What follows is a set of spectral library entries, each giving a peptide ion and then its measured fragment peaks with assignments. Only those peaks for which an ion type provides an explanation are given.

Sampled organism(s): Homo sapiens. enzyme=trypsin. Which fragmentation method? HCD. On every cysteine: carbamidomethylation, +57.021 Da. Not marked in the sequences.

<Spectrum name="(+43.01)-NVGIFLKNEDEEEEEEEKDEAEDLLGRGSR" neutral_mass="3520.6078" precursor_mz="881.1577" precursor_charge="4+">
<productMz>120.081 158.056 175.118 244.092 257.124 259.092 314.146 318.180 379.735 427.230 601.811 659.323 723.372 758.465 852.411 907.934 916.939 945.753 972.453 981.455 1045.976 1175.022 1202.621 1354.082 1354.578</productMz>
<i>16 65 18 16 25 16 100 26 50 38 27 24 22 18 30 17 17 26 16 42 34 19 17 18 48</i>
<ann>"Imm-F" "b1" "y1" "internal NE" "b2" "internal EE" "b3" "internal GIF" "y7++" "b4" "y11++" "y12++" "y13++" "y7" "y15++" "y16-H2O++" "y16++" "y24+++" "y17-H2O++" "y17++" "y18++" "y20++" "y11" "y23++" "y23++ iso1"</ann>
</Spectrum>
How sure: firm, 99%

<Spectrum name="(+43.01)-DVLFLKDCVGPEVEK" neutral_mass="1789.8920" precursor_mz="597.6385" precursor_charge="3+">
<productMz>120.081 129.102 147.113 159.040 185.165 213.159 230.114 233.165 242.187 258.108 261.159 276.156 371.193 375.225 580.784 601.320 637.325 658.341 710.860 757.414 767.401 917.440 1032.466 1160.565</productMz>
<i>56 74 17 20 21 12 15 31 12 100 24 16 29 13 45 20 33 70 68 14 44 18 48 24</i>
<ann>"Imm-F" "y1-H2O" "y1" "b1" "internal VL-CO" "internal VL" "a2" "internal LF-CO" "internal LK" "b2" "internal LF" "y2" "b3" "y3" "y10++" "y5" "y11++" "y6" "y12++" "y7" "y13++" "y8" "y9" "y10"</ann>
</Spectrum>
How sure: firm, 99%